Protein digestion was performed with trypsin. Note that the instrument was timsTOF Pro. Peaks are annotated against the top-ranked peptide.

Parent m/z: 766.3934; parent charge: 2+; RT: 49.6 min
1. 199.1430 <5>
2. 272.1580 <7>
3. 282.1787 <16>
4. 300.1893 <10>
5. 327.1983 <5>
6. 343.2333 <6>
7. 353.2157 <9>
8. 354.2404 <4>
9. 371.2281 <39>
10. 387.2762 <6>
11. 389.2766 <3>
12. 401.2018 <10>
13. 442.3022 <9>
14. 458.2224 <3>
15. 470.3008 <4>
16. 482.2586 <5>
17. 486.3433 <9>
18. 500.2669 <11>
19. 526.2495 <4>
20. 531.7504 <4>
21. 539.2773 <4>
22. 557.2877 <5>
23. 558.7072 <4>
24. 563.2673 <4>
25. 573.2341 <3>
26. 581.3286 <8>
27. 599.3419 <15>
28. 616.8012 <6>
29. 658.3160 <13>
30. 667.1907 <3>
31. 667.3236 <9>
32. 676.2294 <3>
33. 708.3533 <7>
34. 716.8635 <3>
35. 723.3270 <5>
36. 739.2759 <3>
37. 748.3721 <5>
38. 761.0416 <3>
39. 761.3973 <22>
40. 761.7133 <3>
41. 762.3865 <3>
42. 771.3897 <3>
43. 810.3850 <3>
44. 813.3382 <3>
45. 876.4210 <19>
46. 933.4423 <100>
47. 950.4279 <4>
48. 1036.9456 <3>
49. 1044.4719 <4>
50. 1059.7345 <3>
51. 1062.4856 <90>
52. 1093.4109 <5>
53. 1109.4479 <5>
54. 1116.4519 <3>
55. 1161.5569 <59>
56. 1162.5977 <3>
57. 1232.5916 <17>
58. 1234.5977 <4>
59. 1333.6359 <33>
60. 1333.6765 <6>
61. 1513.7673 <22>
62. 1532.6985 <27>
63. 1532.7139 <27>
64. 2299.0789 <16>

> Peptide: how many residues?
Number of residues: 14.

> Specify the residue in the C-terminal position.
R (arginine).

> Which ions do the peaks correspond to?
y3 at 387.2762, y4 at 486.3433, y6 at 761.3973, y7 at 876.4210, y8 at 933.4423, y9 at 1062.4856, y9++ at 531.7504, y10 at 1161.5569, y11 at 1232.5916, y11++ at 616.8012, y12 at 1333.6359, y12++ at 667.3236, y13++ at 716.8635, b2 at 199.1430, b3 at 300.1893, b4 at 371.2281, b5 at 470.3008, b6 at 599.3419, b8 at 771.3897, y8-H2O++ at 458.2224, y9-H2O at 1044.4719, y12-H2O++ at 658.3160, y13-NH3++ at 708.3533, b3-H2O at 282.1787, b4-H2O at 353.2157, b6-H2O at 581.3286, a4 at 343.2333, a5 at 442.3022, int. VTA at 272.1580, int. TAVE at 401.2018

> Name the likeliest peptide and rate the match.
VVTAVEGDC(cam)DVVLR [99%]